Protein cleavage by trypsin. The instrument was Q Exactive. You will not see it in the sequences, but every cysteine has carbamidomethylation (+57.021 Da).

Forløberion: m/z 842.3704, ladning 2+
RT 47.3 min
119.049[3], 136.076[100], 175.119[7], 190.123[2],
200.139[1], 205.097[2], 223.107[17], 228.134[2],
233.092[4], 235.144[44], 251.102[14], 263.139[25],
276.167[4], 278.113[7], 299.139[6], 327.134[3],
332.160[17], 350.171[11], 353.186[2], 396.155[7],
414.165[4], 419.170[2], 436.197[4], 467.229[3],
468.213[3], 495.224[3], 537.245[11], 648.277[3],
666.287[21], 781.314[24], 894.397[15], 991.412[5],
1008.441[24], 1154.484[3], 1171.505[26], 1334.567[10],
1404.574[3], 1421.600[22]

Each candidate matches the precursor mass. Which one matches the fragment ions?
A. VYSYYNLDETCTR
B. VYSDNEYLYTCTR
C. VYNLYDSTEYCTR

A: VYSYYNLDETCTR. Looking at matched b and y ions, we get 13 for A, 8 for B and 5 for C.

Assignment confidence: high
Ions assigned: 136.076 -> immonium Y, 175.119 -> y1, 200.139 -> int NL-CO, 223.107 -> int YS-CO, 228.134 -> int NL, 233.092 -> int YS-H2O, 235.144 -> a2, 251.102 -> int YS, 263.139 -> b2, 276.167 -> y2, 278.113 -> int YN, 299.139 -> int YY-CO, 327.134 -> int YY, 332.160 -> b3-H2O, 350.171 -> b3, 396.155 -> int YSY-H2O, 414.165 -> int YSY, 419.170 -> y3-NH3, 436.197 -> y3, 495.224 -> b4-H2O, 537.245 -> y4, 648.277 -> y5-H2O, 666.287 -> y5, 781.314 -> y6, 894.397 -> y7, 991.412 -> y8-NH3, 1008.441 -> y8, 1154.484 -> y9-NH3, 1171.505 -> y9, 1334.567 -> y10, 1404.574 -> y11-NH3, 1421.600 -> y11